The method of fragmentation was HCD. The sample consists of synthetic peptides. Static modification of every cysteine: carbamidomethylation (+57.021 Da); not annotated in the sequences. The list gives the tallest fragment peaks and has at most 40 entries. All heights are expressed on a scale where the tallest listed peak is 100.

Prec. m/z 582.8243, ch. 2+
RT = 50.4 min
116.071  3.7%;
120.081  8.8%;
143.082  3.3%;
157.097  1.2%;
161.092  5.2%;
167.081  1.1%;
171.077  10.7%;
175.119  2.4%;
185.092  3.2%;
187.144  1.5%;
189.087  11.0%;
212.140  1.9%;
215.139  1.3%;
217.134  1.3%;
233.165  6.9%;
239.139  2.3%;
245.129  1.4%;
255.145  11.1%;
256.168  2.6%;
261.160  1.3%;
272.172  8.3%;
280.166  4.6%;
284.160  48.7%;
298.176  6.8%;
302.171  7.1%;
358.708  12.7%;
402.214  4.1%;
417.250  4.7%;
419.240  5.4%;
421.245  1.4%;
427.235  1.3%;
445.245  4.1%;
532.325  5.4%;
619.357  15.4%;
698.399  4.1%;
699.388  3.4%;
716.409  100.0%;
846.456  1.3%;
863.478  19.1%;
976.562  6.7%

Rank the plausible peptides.
STLFPSLFPR
Confidence: high, 99%

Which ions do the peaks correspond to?
y1 +R (175.12); y2 +P (272.17); y3 +F (419.24); y4 +L (532.33); y5 +S (619.36); y6 +P (716.41); y6^2 (358.71); y7 +F (863.48); y8 +L (976.56); b2 +ST (189.09); b3 +L (302.17); y2-17 (255.15); y3-17 (402.21); y6-18 (698.40); y6-17 (699.39); y7-17 (846.46); b2-18 (171.08); b3-18 (284.16); a2 (161.09); int PS-28 (157.10); int PS-18 (167.08); int PS (185.09); int TL-28 (187.14); int TL (215.14); int FP-28 (217.13); int LF-28 (233.17); int FP (245.13); int LF (261.16); int PSL-18 (280.17); int PSL (298.18); int LFPS (445.25); immonium F (120.08)

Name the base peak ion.
The annotation at m/z 716.409 is y6, which stands for the last 6 residues (PSLFPR), charge 1+.

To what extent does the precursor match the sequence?
Error in ppm: +0.1 (calculated m/z 582.8242).